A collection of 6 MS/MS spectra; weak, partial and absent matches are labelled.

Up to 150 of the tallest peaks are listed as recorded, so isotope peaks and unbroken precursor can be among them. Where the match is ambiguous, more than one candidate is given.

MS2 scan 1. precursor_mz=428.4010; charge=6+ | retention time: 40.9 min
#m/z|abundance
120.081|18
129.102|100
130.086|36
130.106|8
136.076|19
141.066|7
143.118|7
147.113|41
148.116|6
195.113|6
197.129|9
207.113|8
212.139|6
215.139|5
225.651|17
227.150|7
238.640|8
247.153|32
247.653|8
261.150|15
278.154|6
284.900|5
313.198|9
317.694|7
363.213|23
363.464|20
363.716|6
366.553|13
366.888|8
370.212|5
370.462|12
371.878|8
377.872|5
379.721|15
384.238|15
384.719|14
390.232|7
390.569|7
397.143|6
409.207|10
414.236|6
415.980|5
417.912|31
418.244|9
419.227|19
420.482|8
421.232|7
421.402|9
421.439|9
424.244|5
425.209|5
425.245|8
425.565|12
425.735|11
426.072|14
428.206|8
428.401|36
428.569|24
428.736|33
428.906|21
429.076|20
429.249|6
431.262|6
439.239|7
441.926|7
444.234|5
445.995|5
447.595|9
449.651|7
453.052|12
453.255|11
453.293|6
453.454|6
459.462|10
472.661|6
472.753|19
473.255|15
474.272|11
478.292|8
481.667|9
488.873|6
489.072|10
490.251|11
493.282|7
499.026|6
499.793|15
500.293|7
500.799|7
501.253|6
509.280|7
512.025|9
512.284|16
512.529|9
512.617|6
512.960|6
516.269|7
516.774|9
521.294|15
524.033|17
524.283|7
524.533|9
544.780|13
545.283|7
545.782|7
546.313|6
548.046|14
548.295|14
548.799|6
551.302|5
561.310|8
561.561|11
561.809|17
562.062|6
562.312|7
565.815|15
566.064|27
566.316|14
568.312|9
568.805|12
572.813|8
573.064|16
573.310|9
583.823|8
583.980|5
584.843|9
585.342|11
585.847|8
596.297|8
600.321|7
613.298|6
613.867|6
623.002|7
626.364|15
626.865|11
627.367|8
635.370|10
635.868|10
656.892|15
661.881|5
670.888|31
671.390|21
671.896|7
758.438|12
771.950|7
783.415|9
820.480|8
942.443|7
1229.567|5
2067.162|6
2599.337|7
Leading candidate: (carb)-LRAHLARHVATAHGSGEGARPVMK
Estimated probability: 85%
PTMs: carbamylation on the N-terminus
Share of listed intensity explained: 46%
Protein match: Metastasis-associated protein MTA3 (LOC113504993, A0A7E5WRR6)
Position in protein: 502-525
Assignments: 129.10 a1, 130.09 y1-NH3, 130.11 a1 isotope, 147.11 y1, 148.12 y1 isotope, 261.15 b4(2+), 278.15 y2, 313.20 b2, 317.69 b5(2+), 366.55 b9(3+), 366.89 b9(3+) isotope, 379.72 y7(2+), 384.24 b3, 390.23 b10(3+), 390.57 b10(3+) isotope, 409.21 y12(3+), 425.57 prec-NH3(6+), 425.74 prec-NH3(6+) isotope, 428.40 prec(6+), 428.57 prec(6+) isotope, 428.74 prec(6+) 2nd isotope, 428.91 prec(6+) 3rd isotope, 431.26 b7(2+), 447.60 b12(3+), 472.75 y9(2+), 473.26 y9(2+) isotope, 474.27 y4, 478.29 int RAHL, 490.25 y15(3+), 493.28 b13(3+), 499.79 b8(2+), 500.29 b8(2+) isotope, 500.80 b8(2+) 2nd isotope, 512.28 b14(3+), 512.62 b14(3+) isotope, 516.27 y10(2+), 516.77 y10(2+) isotope, 521.29 b4, 544.78 y11(2+), 545.28 y11(2+) isotope, 545.78 y11(2+) 2nd isotope, 584.84 b10(2+), 585.34 b10(2+) isotope, 585.85 b10(2+) 2nd isotope, 626.36 b11-H2O(2+), 626.87 b11-H2O(2+) isotope, 627.37 b11-H2O(2+) 2nd isotope, 635.37 b11(2+), 635.87 b11(2+) isotope, 661.88 b12-H2O(2+), 670.89 b12(2+), 671.39 b12(2+) isotope, 671.90 b12(2+) 2nd isotope, 758.44 y7

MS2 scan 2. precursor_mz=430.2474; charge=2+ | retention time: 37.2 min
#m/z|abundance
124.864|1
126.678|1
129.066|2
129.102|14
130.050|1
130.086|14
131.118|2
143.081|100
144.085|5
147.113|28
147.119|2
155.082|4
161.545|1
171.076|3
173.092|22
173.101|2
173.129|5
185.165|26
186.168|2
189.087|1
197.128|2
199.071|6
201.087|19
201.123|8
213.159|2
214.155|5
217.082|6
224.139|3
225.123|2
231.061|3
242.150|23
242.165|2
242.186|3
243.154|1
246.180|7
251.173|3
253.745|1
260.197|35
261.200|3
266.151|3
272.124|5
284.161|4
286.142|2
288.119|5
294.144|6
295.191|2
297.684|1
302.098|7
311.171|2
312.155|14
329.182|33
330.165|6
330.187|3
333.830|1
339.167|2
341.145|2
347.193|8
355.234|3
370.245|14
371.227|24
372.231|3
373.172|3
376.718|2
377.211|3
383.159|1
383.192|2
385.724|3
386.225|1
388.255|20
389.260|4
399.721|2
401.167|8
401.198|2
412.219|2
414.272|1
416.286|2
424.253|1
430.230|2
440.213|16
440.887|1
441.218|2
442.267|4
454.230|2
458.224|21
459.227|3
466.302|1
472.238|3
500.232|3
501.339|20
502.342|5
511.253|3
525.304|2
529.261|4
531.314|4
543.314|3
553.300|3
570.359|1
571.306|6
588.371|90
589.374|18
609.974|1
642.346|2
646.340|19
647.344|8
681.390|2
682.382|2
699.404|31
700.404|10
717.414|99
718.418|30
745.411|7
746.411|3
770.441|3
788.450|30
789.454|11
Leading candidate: AAESLQIK
Estimated probability: 99%
PTMs: none
Share of listed intensity explained: 78%
Protein match: Longitudinals lacking protein-like isoform X1 (LOC113498135, A0A7E5VZW9)
Position in protein: 106-113
Assignments: 129.10 y1-H2O, 130.09 y1-NH3, 143.08 b2, 144.09 b2 isotope, 147.11 y1, 173.09 int AE-CO, 173.13 int SL-CO, 189.09 int ES-CO, 199.07 int ES-H2O, 201.09 int AE, 201.12 int SL, 214.16 int LQ-CO, 217.08 int ES, 242.15 int LQ, 242.19 y2-H2O, 243.15 int LQ isotope, 251.17 y4(2+), 260.20 y2, 261.20 y2 isotope, 272.12 b3, 288.12 int AES, 311.17 int SLQ-H2O, 312.16 int ESL-H2O, 329.18 int SLQ, 330.17 int ESL, 330.19 int SLQ isotope, 341.15 b4-H2O, 355.23 int LQI, 370.25 y3-H2O, 371.23 y3-NH3, 372.23 y3-NH3 isotope, 385.72 y7-H2O(2+), 386.23 y7-H2O(2+) isotope, 388.26 y3, 389.26 y3 isotope, 442.27 int SLQI, 454.23 b5-H2O, 458.22 int ESLQ, 459.23 int ESLQ isotope, 472.24 b5, 501.34 y4, 502.34 y4 isotope, 570.36 y5-H2O, 588.37 y5, 589.37 y5 isotope, 699.40 y6-H2O, 700.40 y6-H2O isotope, 717.41 y6, 718.42 y6 isotope, 770.44 y7-H2O, 788.45 y7, 789.45 y7 isotope

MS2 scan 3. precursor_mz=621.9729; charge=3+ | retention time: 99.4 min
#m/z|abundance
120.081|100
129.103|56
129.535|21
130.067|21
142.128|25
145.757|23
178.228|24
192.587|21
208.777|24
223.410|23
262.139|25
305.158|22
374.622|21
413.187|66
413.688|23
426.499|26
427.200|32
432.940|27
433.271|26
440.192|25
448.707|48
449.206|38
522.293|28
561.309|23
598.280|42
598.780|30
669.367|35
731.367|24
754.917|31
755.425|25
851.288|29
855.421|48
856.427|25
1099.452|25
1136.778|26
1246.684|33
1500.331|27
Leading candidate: (carb)-LMDRHEALGEFIFDK
Estimated probability: 70%
Assignments: 120.08 immonium F, 129.10 a1, 262.14 y2, 413.19 b6(2+), 413.69 b6(2+) isotope, 440.19 b7-NH3(2+), 448.71 b7(2+), 449.21 b7(2+) isotope, 522.29 y4, 598.28 b10(2+), 598.78 b10(2+) isotope, 669.37 y5, 731.37 y12(2+), 855.42 y7, 856.43 y7 isotope

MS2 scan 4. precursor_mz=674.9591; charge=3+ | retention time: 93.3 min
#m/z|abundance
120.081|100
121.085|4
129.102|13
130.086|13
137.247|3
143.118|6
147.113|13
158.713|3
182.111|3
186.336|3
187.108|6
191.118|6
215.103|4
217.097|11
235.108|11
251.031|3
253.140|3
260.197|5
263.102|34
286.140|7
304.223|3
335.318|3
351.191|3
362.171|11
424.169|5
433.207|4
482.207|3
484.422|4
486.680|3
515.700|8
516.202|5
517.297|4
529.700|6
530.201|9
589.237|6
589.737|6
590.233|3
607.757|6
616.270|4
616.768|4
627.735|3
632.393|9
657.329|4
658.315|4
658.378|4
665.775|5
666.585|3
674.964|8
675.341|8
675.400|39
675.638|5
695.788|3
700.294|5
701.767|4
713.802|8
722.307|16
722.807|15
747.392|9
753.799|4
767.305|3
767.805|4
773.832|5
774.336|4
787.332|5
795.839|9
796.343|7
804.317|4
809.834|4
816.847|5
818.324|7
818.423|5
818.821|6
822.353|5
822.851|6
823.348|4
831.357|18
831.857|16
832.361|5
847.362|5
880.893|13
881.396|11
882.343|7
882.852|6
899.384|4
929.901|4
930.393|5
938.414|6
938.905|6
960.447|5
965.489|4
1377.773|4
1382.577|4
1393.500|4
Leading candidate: FDVAFPDNNFATEEQLK + a calcium ion in place of two protons (+37.947 Da) (site open)
Estimated probability: 90%
Protein match: DnaJ homolog subfamily A member 2-like (LOC113501015, A0A7E5WAV9)
Position in protein: 327-343
Assignments: 120.08 immonium F, 121.09 immonium F isotope, 129.10 y1-H2O, 130.09 y1-NH3, 147.11 y1, 187.11 int DV-CO, 215.10 int DV, 235.11 a2, 260.20 y2, 263.10 b2, 286.14 int DVA, 362.17 b3, 433.21 b4, 517.30 y4, 674.96 prec(3+), 722.31 y12(2+), 722.81 y12(2+) isotope, 747.39 y6, 787.33 y13-NH3(2+), 795.84 y13(2+), 796.34 y13(2+) isotope, 818.42 y7, 822.35 y14-H2O(2+), 822.85 y14-H2O(2+) isotope, 823.35 y14-H2O(2+) 2nd isotope, 831.36 y14(2+), 831.86 y14(2+) isotope, 832.36 y14(2+) 2nd isotope, 880.89 y15(2+), 881.40 y15(2+) isotope, 929.90 y16-NH3(2+), 938.41 y16(2+), 965.49 y8

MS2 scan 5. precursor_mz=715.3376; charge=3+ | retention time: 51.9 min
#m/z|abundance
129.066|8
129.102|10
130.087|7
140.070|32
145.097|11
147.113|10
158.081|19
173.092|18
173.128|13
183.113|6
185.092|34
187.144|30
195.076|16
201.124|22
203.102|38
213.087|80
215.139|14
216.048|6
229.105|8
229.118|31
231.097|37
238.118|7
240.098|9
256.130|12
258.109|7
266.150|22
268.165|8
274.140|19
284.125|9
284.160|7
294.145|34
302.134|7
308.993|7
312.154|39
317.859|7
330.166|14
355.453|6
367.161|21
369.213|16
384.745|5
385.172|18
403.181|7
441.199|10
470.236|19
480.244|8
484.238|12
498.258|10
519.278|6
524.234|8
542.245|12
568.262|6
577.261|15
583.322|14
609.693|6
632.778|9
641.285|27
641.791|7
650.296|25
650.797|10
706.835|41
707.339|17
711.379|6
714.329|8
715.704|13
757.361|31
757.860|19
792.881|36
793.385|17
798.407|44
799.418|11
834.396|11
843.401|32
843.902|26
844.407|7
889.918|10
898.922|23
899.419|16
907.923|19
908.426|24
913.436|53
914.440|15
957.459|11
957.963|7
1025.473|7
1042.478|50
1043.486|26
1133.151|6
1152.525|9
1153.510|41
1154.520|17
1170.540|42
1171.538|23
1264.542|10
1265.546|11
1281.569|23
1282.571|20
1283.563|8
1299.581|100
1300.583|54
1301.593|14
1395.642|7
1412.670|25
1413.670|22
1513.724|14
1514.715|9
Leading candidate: ETVETATIEQEDSQLH(cam)EK
Estimated probability: 60%
Close rivals: ETVETATIEQEDSQLHE(cam)K - 15%
Localization is not certain.
Assignments for the first candidate: 129.10 y1-H2O, 130.09 y1-NH3, 145.10 int TA-CO, 147.11 y1, 173.09 int TA, 173.13 int TV-CO, 183.11 int TV-H2O, 187.14 int TI-CO, 201.12 int TV, 203.10 a2, 213.09 b2-H2O, 215.14 int TI, 229.12 int VE, 231.10 b2, 240.10 int EQ-H2O, 256.13 int TAT-H2O, 258.11 int EQ, 274.14 int TAT, 284.13 int ETA-H2O, 302.13 int ETA, 312.15 b3-H2O, 330.17 b3, 403.18 int ETAT, 441.20 b4-H2O, 470.24 y3, 542.25 b5-H2O, 577.26 y9-NH3(2+), 583.32 y4, 641.29 y10-H2O(2+), 641.79 y10-H2O(2+) isotope, 650.30 y10(2+), 650.80 y10(2+) isotope, 706.84 y11(2+), 707.34 y11(2+) isotope, 711.38 y5, 757.36 y12(2+), 757.86 y12(2+) isotope, 792.88 y13(2+), 793.39 y13(2+) isotope, 798.41 y6, 799.42 y6 isotope, 834.40 y14-H2O(2+), 843.40 y14(2+), 843.90 y14(2+) isotope, 844.41 y14(2+) 2nd isotope, 898.92 y15-H2O(2+), 899.42 y15-H2O(2+) isotope, 907.92 y15(2+), 908.43 y15(2+) isotope, 913.44 y7, 914.44 y7 isotope, 957.46 y16(2+), 957.96 y16(2+) isotope, 1042.48 y8, 1043.49 y8 isotope, 1152.53 y9-H2O, 1153.51 y9-NH3, 1154.52 y9-NH3 isotope, 1170.54 y9, 1171.54 y9 isotope, 1281.57 y10-H2O, 1282.57 y10-H2O isotope, 1299.58 y10, 1300.58 y10 isotope, 1301.59 y10 2nd isotope, 1395.64 y11-NH3, 1412.67 y11, 1413.67 y11 isotope, 1513.72 y12, 1514.72 y12 isotope

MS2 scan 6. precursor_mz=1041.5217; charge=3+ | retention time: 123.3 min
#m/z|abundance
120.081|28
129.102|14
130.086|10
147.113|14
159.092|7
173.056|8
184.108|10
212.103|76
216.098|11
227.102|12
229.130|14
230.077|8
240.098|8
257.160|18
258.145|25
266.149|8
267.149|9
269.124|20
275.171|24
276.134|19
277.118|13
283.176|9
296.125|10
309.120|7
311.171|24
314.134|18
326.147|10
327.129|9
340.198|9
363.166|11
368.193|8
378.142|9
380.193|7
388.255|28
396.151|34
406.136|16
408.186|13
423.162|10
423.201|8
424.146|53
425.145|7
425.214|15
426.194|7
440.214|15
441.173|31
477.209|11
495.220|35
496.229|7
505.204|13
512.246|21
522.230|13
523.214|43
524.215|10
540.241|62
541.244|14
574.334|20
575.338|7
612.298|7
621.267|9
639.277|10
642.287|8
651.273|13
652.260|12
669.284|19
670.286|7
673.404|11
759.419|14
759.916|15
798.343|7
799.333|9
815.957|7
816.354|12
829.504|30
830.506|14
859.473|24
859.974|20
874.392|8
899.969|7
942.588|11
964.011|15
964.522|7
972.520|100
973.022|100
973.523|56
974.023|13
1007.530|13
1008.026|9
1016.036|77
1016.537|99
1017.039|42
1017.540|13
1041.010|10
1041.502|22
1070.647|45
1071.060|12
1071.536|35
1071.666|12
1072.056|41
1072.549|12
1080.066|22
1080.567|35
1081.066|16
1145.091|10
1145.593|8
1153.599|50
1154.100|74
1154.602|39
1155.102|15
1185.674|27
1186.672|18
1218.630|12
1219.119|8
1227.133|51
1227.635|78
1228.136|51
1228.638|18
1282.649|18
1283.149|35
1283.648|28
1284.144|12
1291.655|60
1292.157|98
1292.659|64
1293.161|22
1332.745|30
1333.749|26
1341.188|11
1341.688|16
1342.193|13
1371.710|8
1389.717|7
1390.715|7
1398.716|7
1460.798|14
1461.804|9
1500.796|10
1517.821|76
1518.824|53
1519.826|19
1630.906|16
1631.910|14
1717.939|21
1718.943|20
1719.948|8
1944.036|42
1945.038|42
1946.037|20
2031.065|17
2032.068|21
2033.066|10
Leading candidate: DGGPNVEFFQSPESLGQFDQIRVWLQK with an M+1 precursor
Estimated probability: 99%
PTMs: none
Share of listed intensity explained: 87%
Protein match: SWI/SNF complex subunit SMARCC2 (LOC113499562, A0A7E5W5W6)
Position in protein: 9-35
Assignments: 120.08 immonium F, 129.10 y1-H2O, 130.09 y1-NH3, 147.11 y1, 159.09 immonium W, 173.06 b2, 184.11 int PN-CO, 212.10 int PN, 216.10 int QS, 227.10 int PE, 230.08 b3, 257.16 y2-H2O, 258.15 y2-NH3, 269.12 int GPN, 275.17 y2, 276.13 int FQ, 277.12 int EF, 296.13 int SPE-H2O, 309.12 b4-H2O, 311.17 int PNV, 314.13 int SPE, 326.15 int GGPN, 327.13 b4, 363.17 int FQS, 368.19 int GPNV, 388.26 y3, 423.16 b5-H2O, 423.20 int FFQ, 424.15 b5-NH3, 425.15 b5-NH3 isotope, 440.21 int PNVE, 441.17 b5, 512.25 a6, 522.23 b6-H2O, 523.21 b6-NH3, 524.22 b6-NH3 isotope, 540.24 b6, 541.24 b6 isotope, 574.33 y4, 575.34 y4 isotope, 612.30 int PESLGQ, 651.27 b7-H2O, 652.26 b7-NH3, 669.28 b7, 670.29 b7 isotope, 673.40 y5, 759.42 y12(2+), 759.92 y12(2+) isotope, 798.34 b8-H2O, 799.33 b8-NH3, 815.96 y13(2+), 816.35 b8, 829.50 y6, 830.51 y6 isotope, 859.47 y14(2+), 859.97 y14(2+) isotope, 942.59 y7, 964.01 y16-NH3(2+), 972.52 y16(2+), 973.02 y16(2+) isotope, 973.52 y16(2+) 2nd isotope, 974.02 y16(2+) 3rd isotope, 1007.53 y17-NH3(2+), 1008.03 y17-NH3(2+) isotope, 1016.04 y17(2+), 1016.54 y17(2+) isotope, 1017.04 y17(2+) 2nd isotope, 1017.54 y17(2+) 3rd isotope, 1070.65 y8, 1071.06 y18-H2O(2+), 1080.07 y18(2+), 1080.57 y18(2+) isotope, 1081.07 y18(2+) 2nd isotope, 1145.09 y19-NH3(2+), 1145.59 y19-NH3(2+) isotope, 1153.60 y19(2+), 1154.10 y19(2+) isotope, 1154.60 y19(2+) 2nd isotope, 1155.10 y19(2+) 3rd isotope, 1185.67 y9, 1186.67 y9 isotope, 1218.63 y20-NH3(2+), 1227.13 y20(2+), 1227.64 y20(2+) isotope, 1228.14 y20(2+) 2nd isotope, 1228.64 y20(2+) 3rd isotope, 1282.65 y21-H2O(2+), 1283.15 y21-NH3(2+), 1283.65 y21-NH3(2+) isotope, 1284.14 y21-NH3(2+) 2nd isotope, 1291.66 y21(2+), 1292.16 y21(2+) isotope, 1292.66 y21(2+) 2nd isotope, 1293.16 y21(2+) 3rd isotope, 1332.75 y10, 1333.75 y10 isotope, 1341.19 y22(2+), 1341.69 y22(2+) isotope, 1342.19 y22(2+) 2nd isotope, 1460.80 y11, 1461.80 y11 isotope, 1500.80 y12-NH3, 1517.82 y12, 1518.82 y12 isotope, 1519.83 y12 2nd isotope, 1630.91 y13, 1631.91 y13 isotope, 1717.94 y14, 1718.94 y14 isotope, 1719.95 y14 2nd isotope, 1944.04 y16, 1945.04 y16 isotope, 1946.04 y16 2nd isotope, 2031.07 y17, 2032.07 y17 isotope, 2033.07 y17 2nd isotope

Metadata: Material from Trichoplusia ni was analysed. For digestion, trypsin was used. Measured on Orbitrap Exploris 480 (HCD).